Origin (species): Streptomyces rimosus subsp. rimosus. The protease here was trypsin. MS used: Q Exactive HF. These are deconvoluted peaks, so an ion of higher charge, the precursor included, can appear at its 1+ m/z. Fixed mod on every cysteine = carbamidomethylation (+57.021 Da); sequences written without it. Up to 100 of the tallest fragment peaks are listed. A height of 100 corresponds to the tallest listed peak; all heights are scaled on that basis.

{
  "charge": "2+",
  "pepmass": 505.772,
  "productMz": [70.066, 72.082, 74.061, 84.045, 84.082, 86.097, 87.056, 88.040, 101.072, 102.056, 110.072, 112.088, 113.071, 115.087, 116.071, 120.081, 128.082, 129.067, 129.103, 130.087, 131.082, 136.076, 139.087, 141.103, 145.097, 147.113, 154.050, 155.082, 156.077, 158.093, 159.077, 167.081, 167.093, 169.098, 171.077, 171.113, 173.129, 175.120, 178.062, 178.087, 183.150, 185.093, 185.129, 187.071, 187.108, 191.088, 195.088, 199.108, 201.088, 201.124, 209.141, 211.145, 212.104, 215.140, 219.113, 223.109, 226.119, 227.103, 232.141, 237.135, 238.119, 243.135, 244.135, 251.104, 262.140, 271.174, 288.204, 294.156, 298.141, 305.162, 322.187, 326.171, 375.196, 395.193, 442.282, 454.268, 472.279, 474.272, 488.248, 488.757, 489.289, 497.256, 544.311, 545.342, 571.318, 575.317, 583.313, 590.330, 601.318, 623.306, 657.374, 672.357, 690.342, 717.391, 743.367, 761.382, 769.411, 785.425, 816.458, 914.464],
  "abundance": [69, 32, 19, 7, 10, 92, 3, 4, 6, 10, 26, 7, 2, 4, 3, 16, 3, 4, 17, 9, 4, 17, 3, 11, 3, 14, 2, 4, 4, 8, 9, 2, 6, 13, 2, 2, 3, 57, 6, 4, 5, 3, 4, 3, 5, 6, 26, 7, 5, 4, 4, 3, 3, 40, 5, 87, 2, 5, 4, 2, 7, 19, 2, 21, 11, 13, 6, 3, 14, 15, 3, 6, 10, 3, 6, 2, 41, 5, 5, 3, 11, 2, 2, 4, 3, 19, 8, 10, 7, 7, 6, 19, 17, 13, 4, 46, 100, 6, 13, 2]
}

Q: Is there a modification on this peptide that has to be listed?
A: No, none.

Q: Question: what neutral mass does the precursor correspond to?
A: From (m/z − 1.00728) × 2 we get 1009.529 Da.

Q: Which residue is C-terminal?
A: Arginine (R).

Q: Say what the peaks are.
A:
175.12	y1
288.20	y2
545.34	y5
717.39	y7
816.46	y8
195.09	b2
294.16	b3
158.09	y1-NH3
271.17	y2-NH3
167.09	a2
497.26	p-NH3^2
72.08	Imm-V
86.10	Imm-L/I
88.04	Imm-D
110.07	Imm-H
112.09	Imm-R-NH3

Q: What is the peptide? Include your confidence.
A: GHVGDSLGLR
Confidence in the match: 0.98

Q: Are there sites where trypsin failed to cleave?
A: No missed cleavages.

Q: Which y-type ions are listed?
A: y1, y2, y5, y7 and y8.